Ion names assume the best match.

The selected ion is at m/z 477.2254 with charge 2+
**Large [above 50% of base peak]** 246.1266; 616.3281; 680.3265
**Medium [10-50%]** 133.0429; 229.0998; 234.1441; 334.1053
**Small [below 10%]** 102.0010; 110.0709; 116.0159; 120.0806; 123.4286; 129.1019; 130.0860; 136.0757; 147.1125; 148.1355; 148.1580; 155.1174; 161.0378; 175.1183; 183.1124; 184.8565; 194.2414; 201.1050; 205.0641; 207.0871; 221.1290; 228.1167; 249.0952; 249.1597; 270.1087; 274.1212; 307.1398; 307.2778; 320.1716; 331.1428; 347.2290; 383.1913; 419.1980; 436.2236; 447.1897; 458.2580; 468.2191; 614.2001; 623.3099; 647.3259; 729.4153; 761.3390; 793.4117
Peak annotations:
246.1266 a2
680.3265 y6
616.3281 y6-CH4SO
234.1441 y2
133.0429 a1
334.1053 int(GM[+15.9949]E)
347.2290 y3
129.1019 y1-H2O
793.4117 y7
447.1897 int(IGM[+15.9949]E)
274.1212 b2
205.0641 int(GM[+15.9949])
130.0860 y1-NH3
729.4153 y7-CH4SO
147.1125 y1
458.2580 y4-H2O
468.2191 parent-H2O^2
331.1428 b3
623.3099 y5
Top candidate: C[+57.0215]IGM[+15.9949]ELSK - 99%
Modifications: carbamidomethylation on C1 and oxidation on M4
Molecular formula: C38H68N10O14S2
Calculated monoisotopic mass: 952.4358 Da
Precursor mass error: +0.5 ppm
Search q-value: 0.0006
Neutral mass: 952.436 Da
Order not fixed by the main ion series: M4-E5

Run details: The digestion used trypsin. MS/MS acquired on Orbitrap Fusion Lumos.